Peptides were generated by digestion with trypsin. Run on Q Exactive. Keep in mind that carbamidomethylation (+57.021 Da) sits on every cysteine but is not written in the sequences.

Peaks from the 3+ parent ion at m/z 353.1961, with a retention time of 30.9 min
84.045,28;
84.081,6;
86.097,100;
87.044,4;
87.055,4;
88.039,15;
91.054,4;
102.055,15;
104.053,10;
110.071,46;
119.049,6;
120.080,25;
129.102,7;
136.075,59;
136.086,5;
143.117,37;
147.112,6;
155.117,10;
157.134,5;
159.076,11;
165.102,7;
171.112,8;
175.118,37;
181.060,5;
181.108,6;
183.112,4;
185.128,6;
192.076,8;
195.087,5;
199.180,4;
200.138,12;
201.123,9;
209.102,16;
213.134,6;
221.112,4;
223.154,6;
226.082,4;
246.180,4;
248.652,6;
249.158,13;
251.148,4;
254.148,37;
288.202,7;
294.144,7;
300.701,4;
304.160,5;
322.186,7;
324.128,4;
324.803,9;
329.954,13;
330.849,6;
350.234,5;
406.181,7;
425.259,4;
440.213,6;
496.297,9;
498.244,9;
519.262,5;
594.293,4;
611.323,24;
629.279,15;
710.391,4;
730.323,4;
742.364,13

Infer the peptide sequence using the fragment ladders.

Precursor neutral mass is 1056.566 Da (m/z 353.1961, charge state 3+).

The y ladder begins at 19.018 (water plus a proton) and is read from the C-terminus:
y1 175.118: +156.100 = R
y2 288.202: +113.084 = L/I
y3 425.259: +137.057 = H
y4 496.297: +71.038 = A
y5 611.323: +115.026 = D
y6 710.391: +99.068 = V
MH+ exceeds the last y ion by 347.18, corresponding to an unread stretch

From these steps alone: [347.18 Da]VDAHLR. Leu and Ile weigh the same, so both are written L.

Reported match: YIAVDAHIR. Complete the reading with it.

The gap of 347.18 is YIA, calculated 347.185.
The whole peptide comes to 1056.572 Da, against 1056.566 measured.

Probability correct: 0.99
Fragment ions: 86.097 [immonium L/I]; 88.039 [immonium D]; 110.071 [immonium H]; 136.075 [immonium Y]; 143.117 [internal AV-CO]; 157.134 [internal IA-CO]; 171.112 [internal AV]; 175.118 [y1]; 181.108 [internal AH-CO]; 185.128 [internal IA]; 209.102 [internal AH]; 213.134 [y3^2]; 223.154 [internal HI-CO]; 248.652 [y4^2]; 249.158 [a2]; 251.148 [internal HI]; 288.202 [y2]; 322.186 [internal AHI]; 324.128 [internal DAH]; 425.259 [y3]; 496.297 [y4]; 594.293 [y5-NH3]; 611.323 [y5]; 710.391 [y6]